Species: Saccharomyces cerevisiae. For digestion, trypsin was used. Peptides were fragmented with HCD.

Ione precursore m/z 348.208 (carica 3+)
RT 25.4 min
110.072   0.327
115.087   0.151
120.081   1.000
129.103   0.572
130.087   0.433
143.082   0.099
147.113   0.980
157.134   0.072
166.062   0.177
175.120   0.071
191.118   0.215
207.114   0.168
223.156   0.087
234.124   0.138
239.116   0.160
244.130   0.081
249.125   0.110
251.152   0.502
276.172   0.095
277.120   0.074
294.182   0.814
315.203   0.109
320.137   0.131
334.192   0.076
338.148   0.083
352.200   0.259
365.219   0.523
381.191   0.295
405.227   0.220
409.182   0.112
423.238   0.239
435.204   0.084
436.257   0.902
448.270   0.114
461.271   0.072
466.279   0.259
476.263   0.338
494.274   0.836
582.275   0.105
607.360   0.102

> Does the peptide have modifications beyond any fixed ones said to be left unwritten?
Negative.

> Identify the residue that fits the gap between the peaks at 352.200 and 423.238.
With a residue mass of 71.037, alanine (A) matches the gap of 71.038.

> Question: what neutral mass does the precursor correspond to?
1041.602 Da, which is the difference m/z − 1.00728 multiplied by 3.

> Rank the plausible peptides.
* IHTAAIAAFK - high, 99%

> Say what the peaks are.
110.072,H immonium
115.087,int. AA-CO
120.081,F immonium
129.103,y_1-H2O+
130.087,y_1-NH3+
143.082,int. AA
147.113,y_1+
223.156,a_2+
239.116,int. HT
244.130,int. TAA
251.152,b_2+
276.172,y_2-H2O+
294.182,y_2+
334.192,b_3-H2O+
352.200,b_3+
365.219,y_3+
381.191,int. HTAA
405.227,b_4-H2O+
423.238,b_4+
436.257,y_4+
466.279,a_5+
476.263,b_5-H2O+
494.274,b_5+
607.360,b_6+

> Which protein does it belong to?
Protein ATP12, mitochondrial (ATP12, P22135), residues 315 to 324.

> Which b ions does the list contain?
b2, b3, b4, b5 and b6.